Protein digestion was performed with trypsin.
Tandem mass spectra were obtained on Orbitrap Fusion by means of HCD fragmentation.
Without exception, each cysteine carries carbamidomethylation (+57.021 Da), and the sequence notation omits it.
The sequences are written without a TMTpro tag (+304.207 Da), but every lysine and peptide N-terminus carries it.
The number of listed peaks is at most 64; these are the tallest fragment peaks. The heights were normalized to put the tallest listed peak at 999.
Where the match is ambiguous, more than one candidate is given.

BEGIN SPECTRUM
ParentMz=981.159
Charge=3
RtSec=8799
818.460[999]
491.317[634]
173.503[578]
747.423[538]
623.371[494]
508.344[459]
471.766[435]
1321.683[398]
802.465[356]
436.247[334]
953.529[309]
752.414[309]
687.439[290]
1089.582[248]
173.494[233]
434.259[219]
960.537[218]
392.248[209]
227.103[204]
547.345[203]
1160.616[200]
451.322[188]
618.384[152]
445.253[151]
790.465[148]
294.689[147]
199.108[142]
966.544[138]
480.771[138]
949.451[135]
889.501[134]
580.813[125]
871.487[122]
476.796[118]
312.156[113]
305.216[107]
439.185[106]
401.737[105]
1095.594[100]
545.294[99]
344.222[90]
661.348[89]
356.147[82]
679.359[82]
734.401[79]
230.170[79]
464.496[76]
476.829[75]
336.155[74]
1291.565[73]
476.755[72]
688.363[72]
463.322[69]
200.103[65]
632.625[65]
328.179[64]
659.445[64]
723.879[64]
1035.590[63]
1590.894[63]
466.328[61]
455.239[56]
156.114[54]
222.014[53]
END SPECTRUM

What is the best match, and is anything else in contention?
SVPVDSAEAQSGGMPEETLEN[+0.9840]GK
ID confidence: 99%

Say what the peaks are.
305.216 = cleaved tag | 312.156 = int PVD | 356.147 = int PEE | 392.248 = b1 | 451.322 = y1 | 463.322 = a2 | 491.317 = b2 | 508.344 = y2 | 623.371 = y3 | 659.445 = a4 | 661.348 = y9²⁺ | 687.439 = b4 | 734.401 = y4-H2O | 752.414 = y4 | 802.465 = b5 | 871.487 = b6-H2O | 889.501 = b6 | 960.537 = b7 | 966.544 = y6 | 1089.582 = b8 | 1095.594 = y7 | 1160.616 = b9 | 1321.683 = y9

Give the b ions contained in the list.
b1, b2, b4, b5, b6, b7, b8 and b9.

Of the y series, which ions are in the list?
y1, y2, y3, y4, y6, y7 and y9.

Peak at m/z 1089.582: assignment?
That's b8 at m/z 1089.582, in other words the first 8 residues (SVPVDSAE), charge 1+.